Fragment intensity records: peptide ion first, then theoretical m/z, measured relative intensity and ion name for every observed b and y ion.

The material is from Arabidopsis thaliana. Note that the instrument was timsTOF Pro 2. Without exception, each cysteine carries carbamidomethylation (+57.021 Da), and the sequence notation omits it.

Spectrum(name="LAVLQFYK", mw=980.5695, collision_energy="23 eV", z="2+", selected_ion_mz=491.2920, MZ=np.array([310.1761, 457.2445, 585.3031, 672.4079, 698.3872, 797.4556, 868.4927]), i=np.array([62.50, 59.38, 48.12, 11.25, 48.12, 100.00, 70.02]), ann=["y2", "y3", "y4", "b6", "y5", "y6", "y7"])

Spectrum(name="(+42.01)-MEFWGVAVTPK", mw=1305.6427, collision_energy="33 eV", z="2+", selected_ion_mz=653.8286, MZ=np.array([244.1656, 303.1009, 345.2133, 450.1693, 515.3188, 614.3872, 636.2487, 671.4086, 693.2701, 792.3385, 857.4880, 863.3756, 1004.5564, 1133.5990]), i=np.array([17.74, 30.32, 33.67, 39.84, 23.39, 12.34, 28.54, 100.00, 20.31, 18.25, 49.10, 15.69, 29.57, 5.40]), ann=["y2", "b2", "y3", "b3", "y5", "y6", "b4", "y7", "b5", "b6", "y8", "b7", "y9", "y10"])

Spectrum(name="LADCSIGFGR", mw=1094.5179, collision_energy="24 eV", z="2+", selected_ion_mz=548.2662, MZ=np.array([379.2088, 436.2303, 460.1860, 547.2181, 549.3143, 796.3770, 911.4040, 982.4411]), i=np.array([55.86, 88.96, 33.11, 100.00, 7.59, 6.90, 54.49, 26.90]), ann=["y3", "y4", "b4", "b5", "y5", "y7", "y8", "y9"])

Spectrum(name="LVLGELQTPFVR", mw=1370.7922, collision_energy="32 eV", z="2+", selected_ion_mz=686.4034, MZ=np.array([421.2558, 512.3079, 518.3085, 619.3562, 747.4148, 753.4505, 854.4982, 860.4988, 1046.5629, 1159.6470]), i=np.array([78.76, 44.87, 100.00, 52.73, 84.23, 41.72, 25.98, 66.16, 49.61, 62.99]), ann=["y3", "b5", "y4", "y5", "y6", "b7", "b8", "y7", "y9", "y10"])